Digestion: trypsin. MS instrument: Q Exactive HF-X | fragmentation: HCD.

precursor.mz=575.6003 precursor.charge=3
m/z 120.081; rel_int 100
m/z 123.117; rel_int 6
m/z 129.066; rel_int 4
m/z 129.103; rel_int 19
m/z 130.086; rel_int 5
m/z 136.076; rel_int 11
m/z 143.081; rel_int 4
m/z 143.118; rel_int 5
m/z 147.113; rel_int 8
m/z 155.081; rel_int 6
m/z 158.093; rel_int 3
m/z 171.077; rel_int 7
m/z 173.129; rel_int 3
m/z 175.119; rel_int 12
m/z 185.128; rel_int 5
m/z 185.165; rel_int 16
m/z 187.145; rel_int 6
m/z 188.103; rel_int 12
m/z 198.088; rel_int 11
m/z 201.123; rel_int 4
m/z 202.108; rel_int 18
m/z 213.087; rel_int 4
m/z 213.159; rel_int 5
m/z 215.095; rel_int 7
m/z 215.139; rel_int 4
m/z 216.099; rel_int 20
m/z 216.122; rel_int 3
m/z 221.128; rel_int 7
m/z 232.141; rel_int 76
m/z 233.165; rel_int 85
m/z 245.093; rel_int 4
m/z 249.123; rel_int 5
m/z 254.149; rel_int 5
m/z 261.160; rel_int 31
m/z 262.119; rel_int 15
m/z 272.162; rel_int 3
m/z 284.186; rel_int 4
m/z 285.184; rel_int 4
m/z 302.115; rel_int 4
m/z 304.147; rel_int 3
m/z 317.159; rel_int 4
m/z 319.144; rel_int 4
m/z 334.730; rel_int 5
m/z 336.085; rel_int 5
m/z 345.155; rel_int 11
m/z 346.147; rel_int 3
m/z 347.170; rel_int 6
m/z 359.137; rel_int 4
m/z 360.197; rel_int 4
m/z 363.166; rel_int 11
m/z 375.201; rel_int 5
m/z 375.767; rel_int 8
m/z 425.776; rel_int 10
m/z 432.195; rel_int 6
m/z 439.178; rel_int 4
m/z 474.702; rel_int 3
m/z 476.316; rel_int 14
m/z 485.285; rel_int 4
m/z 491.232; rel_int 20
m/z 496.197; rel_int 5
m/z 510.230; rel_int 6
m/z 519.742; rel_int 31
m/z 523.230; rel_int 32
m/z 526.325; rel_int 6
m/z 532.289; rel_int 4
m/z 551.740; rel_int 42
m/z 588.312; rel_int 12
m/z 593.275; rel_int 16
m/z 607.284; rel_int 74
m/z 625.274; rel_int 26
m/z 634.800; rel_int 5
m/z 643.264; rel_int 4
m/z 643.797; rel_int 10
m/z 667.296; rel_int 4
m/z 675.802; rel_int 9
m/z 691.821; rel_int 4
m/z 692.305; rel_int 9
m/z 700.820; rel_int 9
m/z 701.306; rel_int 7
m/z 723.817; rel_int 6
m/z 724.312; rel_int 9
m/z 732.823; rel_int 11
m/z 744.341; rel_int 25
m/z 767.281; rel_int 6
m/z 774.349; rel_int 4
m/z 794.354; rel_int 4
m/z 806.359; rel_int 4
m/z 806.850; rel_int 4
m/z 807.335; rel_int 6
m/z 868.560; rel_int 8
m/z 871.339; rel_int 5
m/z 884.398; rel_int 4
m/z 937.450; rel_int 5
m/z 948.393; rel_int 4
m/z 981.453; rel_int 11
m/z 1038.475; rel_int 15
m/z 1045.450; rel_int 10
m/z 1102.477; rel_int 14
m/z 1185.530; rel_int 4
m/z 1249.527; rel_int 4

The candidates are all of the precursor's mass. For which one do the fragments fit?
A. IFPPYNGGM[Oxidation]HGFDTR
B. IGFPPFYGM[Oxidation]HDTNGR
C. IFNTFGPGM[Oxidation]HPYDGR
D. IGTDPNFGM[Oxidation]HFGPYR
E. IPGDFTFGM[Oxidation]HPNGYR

Best fit: C
How many b and y ions match? 4 for A, 3 for B, 21 for C, 3 for D and 2 for E.

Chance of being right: 0.99
Marked peaks: 175.12 [y_1], 232.14 [y_2], 347.17 [y_3], 510.23 [y_4], 607.28 [y_5], 304.15 [y_5^2], 744.34 [y_6], 948.39 [y_8], 474.70 [y_8^2], 1045.45 [y_9], 523.23 [y_9^2], 1102.48 [y_10], 551.74 [y_10^2], 1249.53 [y_11], 625.27 [y_11^2], 675.80 [y_12^2], 732.82 [y_13^2], 806.36 [y_14^2], 261.16 [b_2], 375.20 [b_3], 981.45 [b_9], 158.09 [y_1-NH3], 884.40 [y_8-CH4SO], 491.23 [y_9-CH4SO^2], 1038.48 [y_10-CH4SO], 519.74 [y_10-CH4SO^2], 593.28 [y_11-CH4SO^2], 643.80 [y_12-CH4SO^2], 700.82 [y_13-CH4SO^2], 723.82 [y_13-H2O^2], 724.31 [y_13-NH3^2], 233.17 [a_2], 155.08 [int. GP], 188.10 [int. NT-CO], 198.09 [int. NT-H2O], 216.10 [int. NT], 221.13 [int. TF-CO], 249.12 [int. TF], 262.12 [int. FN], 302.12 [int. PGM[Oxidation]], 345.16 [int. FNT-H2O], 359.14 [int. GPGM[Oxidation]], 363.17 [int. FNT], 439.18 [int. PGM[Oxidation]H], 120.08 [immonium F], 136.08 [immonium Y]